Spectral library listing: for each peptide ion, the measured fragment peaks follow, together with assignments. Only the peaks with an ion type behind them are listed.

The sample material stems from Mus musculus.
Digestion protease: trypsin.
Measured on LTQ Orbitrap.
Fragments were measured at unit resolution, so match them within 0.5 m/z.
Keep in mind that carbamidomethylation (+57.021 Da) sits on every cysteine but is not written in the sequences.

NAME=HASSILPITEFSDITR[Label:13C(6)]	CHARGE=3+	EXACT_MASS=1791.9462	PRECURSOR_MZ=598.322
m/z | RA | assignment
282.22 | 184 | y2+
395.46 | 337 | y3+
410.39 | 287 | b8++
460.48 | 999 | b9++
510.32 | 745 | y4+
516.44 | 633 | b10-H2O++
544.30 | 319 | y9++
609.37 | 310 | b6+
633.48 | 220 | b12-H2O++
642.43 | 724 | b12++
700.14 | 472 | b13++
744.57 | 712 | y6+
756.65 | 620 | b14++
807.08 | 469 | b15++
873.65 | 342 | y7+
1049.63 | 196 | b10+
Reliability: secure, 99%

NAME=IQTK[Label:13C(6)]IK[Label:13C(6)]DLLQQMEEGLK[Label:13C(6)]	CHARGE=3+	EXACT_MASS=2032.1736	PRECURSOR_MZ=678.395
m/z | RA | assignment
326.35 | 114 | b3-NH3+
435.27 | 264 | y4-NH3+
452.38 | 113 | y4+
661.61 | 999 | b11++
839.57 | 198 | b7+
840.73 | 135 | b7+ isotope
Reliability: probable, 90%